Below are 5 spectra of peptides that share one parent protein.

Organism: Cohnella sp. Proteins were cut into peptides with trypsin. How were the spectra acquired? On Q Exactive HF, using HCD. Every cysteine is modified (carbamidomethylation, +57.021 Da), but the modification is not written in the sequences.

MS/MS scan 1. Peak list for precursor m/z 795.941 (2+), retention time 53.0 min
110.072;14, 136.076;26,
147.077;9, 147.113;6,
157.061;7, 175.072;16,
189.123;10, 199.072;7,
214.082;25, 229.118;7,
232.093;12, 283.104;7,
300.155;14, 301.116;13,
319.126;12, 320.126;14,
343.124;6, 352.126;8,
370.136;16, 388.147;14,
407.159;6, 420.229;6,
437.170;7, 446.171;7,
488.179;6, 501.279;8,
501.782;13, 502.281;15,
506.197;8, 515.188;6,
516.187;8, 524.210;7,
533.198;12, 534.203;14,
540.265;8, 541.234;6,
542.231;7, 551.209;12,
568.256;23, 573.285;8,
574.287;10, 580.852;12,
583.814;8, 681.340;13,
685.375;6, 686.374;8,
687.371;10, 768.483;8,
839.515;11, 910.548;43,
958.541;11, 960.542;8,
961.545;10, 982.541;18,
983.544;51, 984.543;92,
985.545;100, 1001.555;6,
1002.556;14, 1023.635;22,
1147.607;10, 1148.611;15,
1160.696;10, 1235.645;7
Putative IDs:
- DIAMHIAAANPLVVR, 90%
Peak annotations:
- 110.072: imm(H)
- 229.118: b2
- 300.155: b3
- 540.265: a5
- 568.256: b5
- 580.852: y11²⁺
- 681.340: b6
- 768.483: y7
- 839.515: y8
- 910.548: y9
- 1023.635: y10
- 1160.696: y11

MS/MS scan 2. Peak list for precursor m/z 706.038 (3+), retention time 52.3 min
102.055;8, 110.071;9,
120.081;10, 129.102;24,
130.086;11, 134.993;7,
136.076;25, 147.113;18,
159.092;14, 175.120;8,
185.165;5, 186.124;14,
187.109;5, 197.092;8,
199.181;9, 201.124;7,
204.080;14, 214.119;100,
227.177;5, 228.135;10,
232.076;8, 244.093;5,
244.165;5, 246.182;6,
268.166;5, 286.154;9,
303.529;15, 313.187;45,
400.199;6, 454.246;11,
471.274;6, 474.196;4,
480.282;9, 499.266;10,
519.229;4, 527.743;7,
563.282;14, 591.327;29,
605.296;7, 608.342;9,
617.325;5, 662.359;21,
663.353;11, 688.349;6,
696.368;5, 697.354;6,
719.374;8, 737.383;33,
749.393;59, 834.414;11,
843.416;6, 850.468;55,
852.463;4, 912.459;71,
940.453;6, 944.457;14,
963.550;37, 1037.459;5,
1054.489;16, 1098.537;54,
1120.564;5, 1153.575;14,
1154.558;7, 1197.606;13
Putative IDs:
- LNKYYEENVLLEQSFVK, 99%
Peak annotations:
- 102.055: imm(E)
- 120.081: imm(F)
- 129.102: y1-H2O
- 130.086: y1-NH3
- 136.076: imm(Y)
- 147.113: y1
- 228.135: b2
- 246.182: y2
- 480.282: y4
- 519.229: b8-NH3²⁺
- 527.743: b8²⁺
- 608.342: y5
- 719.374: y6-H2O
- 737.383: y6
- 850.468: y7
- 940.453: b7
- 963.550: y8
- 1037.459: b8-NH3
- 1054.489: b8

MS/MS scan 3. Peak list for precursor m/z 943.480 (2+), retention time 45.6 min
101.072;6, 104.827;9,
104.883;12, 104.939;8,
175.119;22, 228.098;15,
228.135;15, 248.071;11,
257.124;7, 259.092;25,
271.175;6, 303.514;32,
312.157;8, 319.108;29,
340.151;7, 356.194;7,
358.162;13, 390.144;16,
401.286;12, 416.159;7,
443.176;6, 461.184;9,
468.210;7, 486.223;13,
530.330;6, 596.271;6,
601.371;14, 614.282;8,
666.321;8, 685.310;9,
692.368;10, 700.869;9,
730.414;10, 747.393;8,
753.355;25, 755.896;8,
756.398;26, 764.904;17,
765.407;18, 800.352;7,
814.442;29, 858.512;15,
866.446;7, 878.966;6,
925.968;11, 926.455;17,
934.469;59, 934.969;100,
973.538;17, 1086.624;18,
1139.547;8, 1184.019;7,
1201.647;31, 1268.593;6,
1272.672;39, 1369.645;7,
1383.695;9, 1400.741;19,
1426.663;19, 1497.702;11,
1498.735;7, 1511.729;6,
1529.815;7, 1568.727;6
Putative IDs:
- EEVQQADLDKEAEILR, 99%
Peak annotations:
- 101.072: imm(Q)
- 175.119: y1
- 228.135: VQ internal
- 257.124: QQ internal
- 259.092: b2
- 271.175: y2-NH3
- 340.151: b3-H2O
- 356.194: VQQ internal
- 358.162: b3
- 401.286: y3
- 468.210: b4-H2O
- 486.223: b4
- 530.330: y4
- 596.271: b5-H2O
- 601.371: y5
- 614.282: b5
- 685.310: b6
- 692.368: y12-NH3²⁺
- 700.869: y12²⁺
- 730.414: y6
- 755.896: y13-H2O²⁺
- 756.398: y13-NH3²⁺
- 764.904: y13²⁺
- 765.407: y13²⁺+i
- 800.352: b7
- 814.442: y14²⁺
- 858.512: y7
- 878.966: y15²⁺
- 934.469: precursor-H2O²⁺
- 934.969: precursor-NH3²⁺
- 973.538: y8
- 1086.624: y9
- 1201.647: y10
- 1272.672: y11
- 1383.695: y12-NH3
- 1400.741: y12

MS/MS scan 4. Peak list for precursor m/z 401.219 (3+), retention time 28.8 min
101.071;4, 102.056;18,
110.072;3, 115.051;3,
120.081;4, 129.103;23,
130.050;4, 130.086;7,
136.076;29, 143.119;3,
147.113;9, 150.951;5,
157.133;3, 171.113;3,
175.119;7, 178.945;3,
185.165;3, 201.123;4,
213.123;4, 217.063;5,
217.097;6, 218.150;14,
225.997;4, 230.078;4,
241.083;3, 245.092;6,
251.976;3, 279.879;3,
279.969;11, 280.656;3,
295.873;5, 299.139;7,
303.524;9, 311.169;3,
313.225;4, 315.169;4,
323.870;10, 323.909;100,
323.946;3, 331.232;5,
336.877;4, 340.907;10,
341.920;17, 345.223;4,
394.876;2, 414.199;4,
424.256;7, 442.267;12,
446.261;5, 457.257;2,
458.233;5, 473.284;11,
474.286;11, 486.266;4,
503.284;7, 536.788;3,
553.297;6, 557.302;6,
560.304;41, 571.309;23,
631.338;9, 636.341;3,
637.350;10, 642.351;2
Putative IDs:
- KALEEAGGDIAK, 99%
Peak annotations:
- 102.056: imm(E)
- 129.103: y1-H2O
- 130.086: y1-NH3
- 147.113: y1
- 201.123: y2-NH3
- 213.123: b4-NH3²⁺
- 218.150: y2
- 230.078: GGD internal
- 280.656: y6²⁺
- 313.225: b3
- 331.232: y3
- 424.256: b4-H2O
- 442.267: b4
- 446.261: y4
- 503.284: y5
- 553.297: b5-H2O
- 560.304: y6
- 571.309: b5
- 631.338: y7
- 642.351: b6

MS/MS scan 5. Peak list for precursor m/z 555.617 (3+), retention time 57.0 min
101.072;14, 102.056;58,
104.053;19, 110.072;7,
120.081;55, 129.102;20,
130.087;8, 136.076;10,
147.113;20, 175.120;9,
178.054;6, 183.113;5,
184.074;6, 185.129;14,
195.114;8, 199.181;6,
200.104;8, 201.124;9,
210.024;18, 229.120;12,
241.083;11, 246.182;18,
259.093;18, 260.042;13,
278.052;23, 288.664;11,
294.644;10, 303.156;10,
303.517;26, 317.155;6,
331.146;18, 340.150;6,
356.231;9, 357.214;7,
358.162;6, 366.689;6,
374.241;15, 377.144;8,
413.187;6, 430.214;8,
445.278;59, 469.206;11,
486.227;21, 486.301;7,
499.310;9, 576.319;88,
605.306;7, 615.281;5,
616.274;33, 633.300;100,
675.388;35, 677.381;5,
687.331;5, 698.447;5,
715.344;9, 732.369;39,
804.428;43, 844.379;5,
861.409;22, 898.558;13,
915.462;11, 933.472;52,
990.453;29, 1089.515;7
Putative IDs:
- KQDNFVEEVMAQVK, 99%
Peak annotations:
- 101.072: imm(Q)
- 102.056: imm(E)
- 104.053: imm(M)
- 120.081: imm(F)
- 129.102: y1-H2O
- 130.087: y1-NH3
- 147.113: y1
- 200.104: AQ internal
- 201.124: VE-CO internal
- 229.120: VE internal
- 241.083: EE-H2O internal
- 246.182: y2
- 259.093: EE internal
- 288.664: y5²⁺
- 317.155: b5²⁺
- 331.146: MAQ internal
- 340.150: VEE-H2O internal
- 356.231: y3-H2O
- 357.214: y3-NH3
- 358.162: VEE internal
- 366.689: b6²⁺
- 374.241: y3
- 377.144: DNF internal
- 430.214: VMAQ internal
- 445.278: y4
- 469.206: b4-NH3
- 486.227: b4
- 576.319: y5
- 605.306: a5
- 616.274: b5-NH3
- 633.300: b5
- 675.388: y6
- 715.344: b6-NH3
- 732.369: b6
- 804.428: y7
- 844.379: b7-NH3
- 861.409: b7
- 915.462: y8-H2O
- 933.472: y8
- 990.453: b8
- 1089.515: b9

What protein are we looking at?
Elongation factor Ts (tsf, A0ABT6TH80, Cohnella hashimotonis).

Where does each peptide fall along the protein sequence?
KALEEAGGDIAK (24-35), DIAMHIAAANPLVVR (96-110), EEVQQADLDKEAEILR (112-127), LNKYYEENVLLEQSFVK (148-164), KQDNFVEEVMAQVK (202-215).

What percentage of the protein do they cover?
Covered: 74 of 216 residues = 34%.